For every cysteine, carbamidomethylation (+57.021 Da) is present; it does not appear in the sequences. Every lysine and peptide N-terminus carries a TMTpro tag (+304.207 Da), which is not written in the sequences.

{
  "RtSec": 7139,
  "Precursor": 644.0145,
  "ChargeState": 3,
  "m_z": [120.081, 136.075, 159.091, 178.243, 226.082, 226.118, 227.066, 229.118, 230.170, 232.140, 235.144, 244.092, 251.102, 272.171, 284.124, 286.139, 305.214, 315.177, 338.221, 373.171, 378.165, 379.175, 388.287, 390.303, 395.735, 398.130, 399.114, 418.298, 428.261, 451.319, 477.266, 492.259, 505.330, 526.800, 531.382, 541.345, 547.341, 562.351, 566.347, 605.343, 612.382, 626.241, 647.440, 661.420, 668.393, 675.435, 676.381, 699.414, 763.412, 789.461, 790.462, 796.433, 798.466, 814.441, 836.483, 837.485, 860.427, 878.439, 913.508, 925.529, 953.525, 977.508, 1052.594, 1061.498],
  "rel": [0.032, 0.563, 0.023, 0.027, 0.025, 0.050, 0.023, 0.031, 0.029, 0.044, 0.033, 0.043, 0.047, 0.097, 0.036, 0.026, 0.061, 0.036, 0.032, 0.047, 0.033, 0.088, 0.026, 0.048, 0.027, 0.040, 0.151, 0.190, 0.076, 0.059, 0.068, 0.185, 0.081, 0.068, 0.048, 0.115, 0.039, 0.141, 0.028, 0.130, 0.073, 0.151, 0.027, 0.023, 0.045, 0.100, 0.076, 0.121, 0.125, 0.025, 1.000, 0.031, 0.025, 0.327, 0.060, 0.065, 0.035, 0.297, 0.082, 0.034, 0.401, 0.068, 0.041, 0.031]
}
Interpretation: ISGLDYVDSALLM(+15.99)GR
Certainty: 99%
Modifications: oxidation on M13 | Precursor mass error: +0.8 ppm | From protein: Signal-induced proliferation-associated 1-like protein 2 (SIPA1L2, Q9P2F8) | Organism: Homo sapiens | Observed mass: 1929.022 Da | Order taken from the database: G14-R15
Peak identities: {"136.08": "imm Y", "229.12": "int LD", "232.14": "y2", "286.14": "int GLD", "305.21": "tag ion", "315.18": "y3-CH4SO", "373.17": "int SGLD", "378.17": "int DYV", "379.18": "y3", "390.30": "a1", "418.30": "b1", "428.26": "y4-CH4SO", "492.26": "y4", "505.33": "b2", "541.35": "y5-CH4SO", "562.35": "b3", "605.34": "y5", "612.38": "y6-CH4SO", "647.44": "a4", "675.44": "b4", "676.38": "y6", "699.41": "y7-CH4SO", "763.41": "y7", "790.46": "b5", "814.44": "y8-CH4SO", "860.43": "y8-H2O", "878.44": "y8", "913.51": "y9-CH4SO", "925.53": "a6", "953.53": "b6", "977.51": "y9", "1052.59": "b7"}

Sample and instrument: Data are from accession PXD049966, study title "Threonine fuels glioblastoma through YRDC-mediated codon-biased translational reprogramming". Sampled organism(s): Homo sapiens. Digestion enzyme: trypsin. Data were collected with HCD fragmentation on Orbitrap Fusion Lumos.